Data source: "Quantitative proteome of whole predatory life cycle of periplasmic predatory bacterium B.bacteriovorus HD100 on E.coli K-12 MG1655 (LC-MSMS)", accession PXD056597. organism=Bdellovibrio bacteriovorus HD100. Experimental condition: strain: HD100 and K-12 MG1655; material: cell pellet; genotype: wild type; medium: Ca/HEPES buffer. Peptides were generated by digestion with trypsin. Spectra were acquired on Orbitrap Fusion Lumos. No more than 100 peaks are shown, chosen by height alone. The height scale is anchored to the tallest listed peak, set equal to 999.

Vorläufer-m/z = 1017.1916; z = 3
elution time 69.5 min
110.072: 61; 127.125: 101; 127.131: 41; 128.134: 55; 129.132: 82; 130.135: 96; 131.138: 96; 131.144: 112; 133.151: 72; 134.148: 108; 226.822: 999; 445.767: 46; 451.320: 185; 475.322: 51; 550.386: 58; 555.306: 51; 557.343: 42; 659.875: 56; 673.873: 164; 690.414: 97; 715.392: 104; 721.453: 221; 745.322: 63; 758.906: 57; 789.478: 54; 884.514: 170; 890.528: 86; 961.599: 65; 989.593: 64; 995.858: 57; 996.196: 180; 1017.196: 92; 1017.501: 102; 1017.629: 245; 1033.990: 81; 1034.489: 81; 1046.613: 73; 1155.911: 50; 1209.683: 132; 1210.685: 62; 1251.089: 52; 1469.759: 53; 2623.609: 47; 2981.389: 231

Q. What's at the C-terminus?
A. Lysine, written K.

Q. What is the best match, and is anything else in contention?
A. [+304.2071]-GLTNVTVGYHM[+15.9949]SPEMEVYGNVK[+304.2071] (confidence 85%) or [+304.2071]-GLTNVTVGYHMSPEM[+15.9949]EVYGNVK[+304.2071] (confidence 10%)

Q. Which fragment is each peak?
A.
721.453 y4
451.320 y1
996.196 precursor-CH4SO+++ M+1
884.514 y5
673.873 b10++
1209.683 b9
131.144 reporter ion
134.148 reporter ion
127.125 reporter ion
690.414 b4
130.135 reporter ion
131.138 reporter ion
1017.196 precursor+++
890.528 b6
129.132 reporter ion
1034.489 b16++ M+1
1033.990 b16++
1046.613 b8
133.151 reporter ion
961.599 a7
989.593 b7
1210.685 b9 M+1
110.072 imm. H
550.386 y2
995.858 precursor-CH4SO+++
128.134 reporter ion
789.478 b5
1469.759 y10
475.322 b2
127.131 reporter ion

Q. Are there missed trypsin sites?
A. No, none.

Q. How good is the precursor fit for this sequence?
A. -0.5 ppm, based on a calculated m/z of 1017.1921.

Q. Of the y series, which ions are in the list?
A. y1, y2, y4, y5 and y10.

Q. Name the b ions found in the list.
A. b2, b4, b5, b6, b7, b8, b9, b10 and b16.